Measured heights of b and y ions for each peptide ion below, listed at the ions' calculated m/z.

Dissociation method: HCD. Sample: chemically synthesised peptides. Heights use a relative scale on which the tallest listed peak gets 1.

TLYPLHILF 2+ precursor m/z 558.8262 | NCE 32
  166.086 (int. 0.180) y1+
  215.139 (int. 1.000) b2+
  279.170 (int. 0.050) y2+
  363.203 (int. 0.030) b6++
  370.229 (int. 0.080) y6++
  378.202 (int. 0.070) b3+
  419.745 (int. 0.020) b7++
  451.760 (int. 0.050) y7++
  529.313 (int. 0.220) y4+
  642.397 (int. 0.060) y5+
  725.398 (int. 0.050) b6+
  739.450 (int. 0.450) y6+
  838.482 (int. 0.050) b7+
  902.513 (int. 0.500) y7+
  951.566 (int. 0.030) b8+

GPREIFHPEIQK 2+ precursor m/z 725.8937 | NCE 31
  147.113 (int. 0.080) y1+
  275.171 (int. 0.170) y2+
  311.183 (int. 0.040) b3+
  388.255 (int. 0.210) y3+
  419.222 (int. 0.170) b7++
  467.748 (int. 0.050) b8++
  517.298 (int. 0.030) y4+
  532.270 (int. 0.760) b9++
  553.309 (int. 0.060) b5+
  588.812 (int. 0.420) b10++
  614.351 (int. 0.670) y5+
  652.841 (int. 0.460) b11++
  697.383 (int. 0.010) y11++
  700.378 (int. 0.180) b6+
  751.410 (int. 0.060) y6+
  837.437 (int. 1.000) b7+
  898.478 (int. 0.030) y7+
  934.489 (int. 0.020) b8+
  1011.562 (int. 0.020) y8+
  1063.532 (int. 0.230) b9+
  1140.605 (int. 0.020) y9+
  1176.616 (int. 0.110) b10+
  1304.675 (int. 0.020) b11+

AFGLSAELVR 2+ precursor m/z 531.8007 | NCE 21
  175.119 (int. 0.060) y1+
  219.113 (int. 0.490) b2+
  274.187 (int. 0.050) y2+
  276.134 (int. 0.380) b3+
  387.271 (int. 0.050) y3+
  389.218 (int. 0.240) b4+
  394.237 (int. 0.020) y7++
  422.748 (int. 0.060) y8++
  476.250 (int. 0.080) b5+
  496.282 (int. 0.200) y9++
  516.314 (int. 0.120) y4+
  547.287 (int. 0.030) b6+
  587.351 (int. 0.250) y5+
  674.383 (int. 0.970) y6+
  676.330 (int. 0.020) b7+
  787.467 (int. 0.120) y7+
  789.414 (int. 0.020) b8+
  844.489 (int. 1.000) y8+
  888.483 (int. 0.020) b9+

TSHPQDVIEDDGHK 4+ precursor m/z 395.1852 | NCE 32
  147.113 (int. 0.180) y1+
  171.100 (int. 0.170) y3++
  189.087 (int. 0.050) b2+
  228.614 (int. 0.130) y4++
  276.132 (int. 0.040) b5++
  284.172 (int. 0.240) y2+
  286.127 (int. 0.050) y5++
  326.146 (int. 0.250) b3+
  333.646 (int. 0.210) b6++
  341.193 (int. 0.490) y3+
  343.161 (int. 0.040) y9+++
  350.648 (int. 0.040) y6++
  407.190 (int. 0.070) y7++
  456.220 (int. 0.400) y4+
  514.238 (int. 0.040) y9++
  551.257 (int. 0.050) b5+
  571.247 (int. 0.610) y5+
  626.794 (int. 0.050) y11++
  666.284 (int. 0.610) b6+
  700.290 (int. 1.000) y6+
  765.353 (int. 0.300) b7+
  813.374 (int. 0.320) y7+
  878.437 (int. 0.030) b8+
  1027.469 (int. 0.050) y9+

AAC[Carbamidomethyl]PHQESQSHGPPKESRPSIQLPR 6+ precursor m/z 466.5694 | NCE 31
  136.589 (int. 0.070) y2++
  143.081 (int. 0.330) b2+
  175.119 (int. 0.340) y1+
  272.172 (int. 1.000) y2+
  303.112 (int. 0.120) b3+
  385.256 (int. 0.450) y3+
  430.848 (int. 0.030) b12+++
  469.940 (int. 0.040) y12+++
  502.291 (int. 0.320) y13+++
  513.314 (int. 0.380) y4+
  521.298 (int. 0.240) y14+++
  527.312 (int. 0.720) y9++
  566.985 (int. 0.300) y15+++
  591.833 (int. 1.000) y10++
  595.995 (int. 0.260) y16+++
  626.398 (int. 0.030) y5+
  638.682 (int. 0.060) y17+++
  645.768 (int. 0.030) b12++
  655.881 (int. 0.170) y11++
  667.692 (int. 0.240) y18+++
  704.407 (int. 0.530) y12++
  710.707 (int. 0.220) y19+++
  723.668 (int. 0.070) b20+++
  752.933 (int. 0.530) y13++
  761.363 (int. 0.040) b21+++
  781.444 (int. 0.720) y14++
  799.079 (int. 0.110) y21+++
  810.483 (int. 0.170) y7+
  849.974 (int. 0.100) y15++
  893.490 (int. 0.070) y16++

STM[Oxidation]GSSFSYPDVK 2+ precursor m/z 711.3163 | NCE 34
  147.113 (int. 0.180) y1+
  189.087 (int. 0.080) b2+
  246.181 (int. 0.580) y2+
  336.122 (int. 0.030) b3+
  361.208 (int. 0.080) y3+
  393.144 (int. 0.030) b4+
  458.261 (int. 1.000) y4+
  480.176 (int. 0.020) b5+
  621.324 (int. 0.180) y5+
  708.356 (int. 0.230) y6+
  855.425 (int. 0.140) y7+
  942.457 (int. 0.200) y8+
  1029.489 (int. 0.100) y9+
  1086.510 (int. 0.270) y10+
  1233.546 (int. 0.030) y11+

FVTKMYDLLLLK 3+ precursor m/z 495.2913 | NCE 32
  147.113 (int. 0.600) y1+
  247.144 (int. 0.240) b2+
  260.197 (int. 0.450) y2+
  348.192 (int. 0.060) b3+
  373.281 (int. 0.390) y3+
  486.365 (int. 0.300) y4+
  568.841 (int. 0.340) y9++
  599.449 (int. 0.220) y5+
  607.327 (int. 0.050) b5+
  619.365 (int. 0.400) y10++
  668.899 (int. 0.140) y11++
  714.476 (int. 0.240) y6+
  877.539 (int. 0.480) y7+
  885.417 (int. 0.180) b7+
  998.502 (int. 0.080) b8+
  1008.580 (int. 1.000) y8+
  1111.586 (int. 0.040) b9+
  1136.675 (int. 0.110) y9+